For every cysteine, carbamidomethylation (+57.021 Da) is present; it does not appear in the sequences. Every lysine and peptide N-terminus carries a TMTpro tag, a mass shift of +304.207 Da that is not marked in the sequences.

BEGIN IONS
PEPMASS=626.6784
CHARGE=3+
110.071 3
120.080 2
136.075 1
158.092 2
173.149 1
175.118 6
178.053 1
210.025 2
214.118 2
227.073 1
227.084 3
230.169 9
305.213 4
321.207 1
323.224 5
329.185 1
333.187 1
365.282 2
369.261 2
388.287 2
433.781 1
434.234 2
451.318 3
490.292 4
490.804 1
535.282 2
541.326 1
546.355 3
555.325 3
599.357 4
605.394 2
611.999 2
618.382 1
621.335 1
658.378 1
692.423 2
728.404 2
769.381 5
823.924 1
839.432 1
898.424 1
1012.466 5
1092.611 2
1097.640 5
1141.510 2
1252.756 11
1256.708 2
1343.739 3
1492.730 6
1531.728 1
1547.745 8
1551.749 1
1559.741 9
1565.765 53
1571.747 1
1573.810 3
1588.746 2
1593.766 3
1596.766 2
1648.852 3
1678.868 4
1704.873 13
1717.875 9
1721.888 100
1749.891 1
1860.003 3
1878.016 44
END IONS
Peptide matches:
* KENEFSTTGTR (probable)
Modifications: only the fixed ones | Chemical formula: C68[13C]14H134N18[15N]4O27 | Calculated mass: 1877.0140 Da | Error: -0.3 ppm | Share of listed intensity explained: 23% | Cleavages seen: 9 of 10 | Observed mass: 1877.013 Da | Residues the ladder does not order: G9-T10
Assignments: prec (1878.02), y1 (175.12), y7 (769.38), y9 (1012.47), whole tag (305.21), b4++ (555.33), b6 (1343.74), y1-NH3 (158.09), y10 (1141.51), imm(F) (120.08), b1++ (369.26), b5 (1256.71), b4-NH3 (1092.61), y4 (434.23), y5 (535.28), y3 (333.19), y8 (898.42), b3++ (490.80), b2++ (433.78)

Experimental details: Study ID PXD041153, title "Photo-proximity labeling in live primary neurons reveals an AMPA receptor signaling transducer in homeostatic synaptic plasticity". Origin (species): Rattus norvegicus. Experimental condition: material: primary neurons. Proteolytic enzyme: trypsin. Instrument | Orbitrap Exploris 480. Fragment peaks have been charge-reduced to 1+ wherever their charge could be determined.